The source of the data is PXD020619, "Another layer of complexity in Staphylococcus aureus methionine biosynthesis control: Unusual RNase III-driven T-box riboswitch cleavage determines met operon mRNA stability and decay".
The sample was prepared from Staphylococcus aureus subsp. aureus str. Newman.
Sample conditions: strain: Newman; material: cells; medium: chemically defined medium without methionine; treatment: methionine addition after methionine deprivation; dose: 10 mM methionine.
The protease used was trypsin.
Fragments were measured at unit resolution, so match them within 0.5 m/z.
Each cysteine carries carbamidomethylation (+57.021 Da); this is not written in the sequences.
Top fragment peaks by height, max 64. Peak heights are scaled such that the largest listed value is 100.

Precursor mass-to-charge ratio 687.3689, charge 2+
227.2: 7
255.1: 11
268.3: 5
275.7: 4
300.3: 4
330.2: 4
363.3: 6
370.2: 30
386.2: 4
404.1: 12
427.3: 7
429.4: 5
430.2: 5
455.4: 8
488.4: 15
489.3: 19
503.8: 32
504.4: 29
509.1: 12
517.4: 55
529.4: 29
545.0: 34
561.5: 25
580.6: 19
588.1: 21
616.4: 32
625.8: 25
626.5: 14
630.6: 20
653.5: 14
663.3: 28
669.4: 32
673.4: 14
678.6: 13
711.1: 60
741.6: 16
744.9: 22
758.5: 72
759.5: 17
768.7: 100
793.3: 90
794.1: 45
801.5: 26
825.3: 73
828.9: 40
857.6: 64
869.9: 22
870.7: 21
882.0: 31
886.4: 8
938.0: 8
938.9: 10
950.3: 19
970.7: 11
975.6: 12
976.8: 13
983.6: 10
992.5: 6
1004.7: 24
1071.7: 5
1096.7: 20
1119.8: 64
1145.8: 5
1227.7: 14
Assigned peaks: a2 227.2 | b2 255.1 | b3 370.2 | y4-H2O 386.2 | y8++ 429.4 | a4 489.3 | y5 517.4 | b5 616.4 | y6 630.6 | prec-H2O++ 678.6 | y7-NH3 741.6 | y7 758.5 | y7 iso1 759.5 | y8 857.6 | b8 970.7 | y9 1004.7 | a9 1071.7 | y10 1119.8 | b11 1227.7
Matches:
* (+26)-VEDFVQLLEGAK (leaning, 75%)